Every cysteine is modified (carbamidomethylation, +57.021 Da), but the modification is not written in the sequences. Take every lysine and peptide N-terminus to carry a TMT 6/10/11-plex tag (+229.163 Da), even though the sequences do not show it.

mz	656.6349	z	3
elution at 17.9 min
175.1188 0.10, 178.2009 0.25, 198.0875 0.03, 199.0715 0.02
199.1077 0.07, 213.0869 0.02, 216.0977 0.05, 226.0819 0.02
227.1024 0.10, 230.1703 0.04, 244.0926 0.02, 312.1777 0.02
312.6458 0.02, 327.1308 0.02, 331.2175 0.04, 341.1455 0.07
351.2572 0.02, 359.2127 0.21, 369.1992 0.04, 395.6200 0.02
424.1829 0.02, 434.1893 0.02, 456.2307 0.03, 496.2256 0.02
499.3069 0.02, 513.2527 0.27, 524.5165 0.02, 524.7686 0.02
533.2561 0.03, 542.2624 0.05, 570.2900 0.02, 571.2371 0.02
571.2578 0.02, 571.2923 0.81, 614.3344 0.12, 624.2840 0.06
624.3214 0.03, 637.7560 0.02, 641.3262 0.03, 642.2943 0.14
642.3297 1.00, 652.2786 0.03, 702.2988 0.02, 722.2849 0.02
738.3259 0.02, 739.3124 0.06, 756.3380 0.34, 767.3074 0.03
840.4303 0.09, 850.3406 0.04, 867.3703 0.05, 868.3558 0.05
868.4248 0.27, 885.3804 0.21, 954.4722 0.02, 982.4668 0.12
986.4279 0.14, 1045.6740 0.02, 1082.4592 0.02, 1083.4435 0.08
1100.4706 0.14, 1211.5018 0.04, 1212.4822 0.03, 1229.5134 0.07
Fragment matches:
| m/z | ion |
|---|---|
| 175.12 | y1+ +R |
| 312.18 | y2+ +H |
| 369.20 | y3+ +G |
| 456.23 | y4+ +S |
| 513.25 | y5+ +G |
| 642.29 | y6+ +E |
| 756.34 | y7+ +N |
| 885.38 | y8+ +E |
| 986.43 | y9+ +T |
| 1100.47 | y10+ +N |
| 1229.51 | y11+ +E |
| 359.21 | b1+ +E |
| 571.29 | b3+ +PD |
| 642.33 | b4+ +A |
| 868.42 | b6+ +PE |
| 982.47 | b7+ +N |
| 496.23 | y5-NH3+ |
| 624.28 | y6-H2O+ |
| 312.65 | y6-H2O++ |
| 738.33 | y7-H2O+ |
| 739.31 | y7-NH3+ |
| 867.37 | y8-H2O+ |
| 868.36 | y8-NH3+ |
| 434.19 | y8-H2O++ |
| 1082.46 | y10-H2O+ |
| 1083.44 | y10-NH3+ |
| 1211.50 | y11-H2O+ |
| 1212.48 | y11-NH3+ |
| 624.32 | b4-H2O+ |
| 331.22 | a1+ |
| 614.33 | a4+ |
| 840.43 | a6+ |
| 954.47 | a7+ |
| 198.09 | int. NT-H2O |
| 199.11 | int. PE-CO |
| 213.09 | int. PD |
| 216.10 | int. NT |
| 226.08 | int. EN-H2O |
| 227.10 | int. PE |
| 244.09 | int. EN |
| 341.15 | int. PEN |
| 571.24 | int. PENTE |
| 230.17 | cleaved tag |
Top candidate: EPDAPENTENEGSGHR (near certain)
Chemical formula: C76[13C]4H123N24[15N]O33; Calculated mass: 1966.8820 Da; Precursor mass error: +0.5 ppm; Explained intensity: 88%; From protein: Uncharacterized protein C9orf85 homolog (Q9CQ90); Precursor neutral mass: 1966.883 Da; Residues whose order the peaks leave open: P2-D3

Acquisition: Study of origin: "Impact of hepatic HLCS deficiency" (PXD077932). The sample analysed here came from Mus musculus. Proteolysis: trypsin. MS/MS on Orbitrap Fusion Lumos, fragmentation by HCD.